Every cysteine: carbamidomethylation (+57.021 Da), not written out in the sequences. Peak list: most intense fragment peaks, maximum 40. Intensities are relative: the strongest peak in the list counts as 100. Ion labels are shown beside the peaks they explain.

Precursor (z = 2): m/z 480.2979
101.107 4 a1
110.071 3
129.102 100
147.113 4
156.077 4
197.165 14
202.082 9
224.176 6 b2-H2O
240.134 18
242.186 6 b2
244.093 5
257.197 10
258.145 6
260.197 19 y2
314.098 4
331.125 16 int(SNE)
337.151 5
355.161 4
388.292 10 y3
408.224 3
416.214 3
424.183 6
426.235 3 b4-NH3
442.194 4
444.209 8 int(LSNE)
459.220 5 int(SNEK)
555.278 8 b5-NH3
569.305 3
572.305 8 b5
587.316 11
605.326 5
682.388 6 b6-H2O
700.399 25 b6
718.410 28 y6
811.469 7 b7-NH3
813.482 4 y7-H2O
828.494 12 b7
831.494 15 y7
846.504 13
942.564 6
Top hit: KLSNEKKL, probability 0.99
PTMs: none
Elemental formula: C42H78N12O13
Explained intensity: 44%
Cleavages seen: 5 of 7
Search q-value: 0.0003
Protein: Nop domain-containing protein (nol-58, O45012)
Location: 15-22
Measured neutral mass: 958.581 Da
Order not shown by the fragments: S3-E5

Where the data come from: Sampled organism(s): Caenorhabditis elegans. Conditions of this sample: strain: syp-4::ha(ie29); gfp::cosa-1(meIs8); genotype: HA-tagged SYP-4, GFP-tagged COSA-1; material: meiotic nuclei from germline; time: young adult (48 hours after L1); medium: peptone-enriched nematode growth medium with E. coli OP50; treatment: bait: anti-HA antibody (SYP-4::HA); extract: anti-HA immunoprecipitation, in-gel digestion. Cleavage enzyme: chymotrypsin.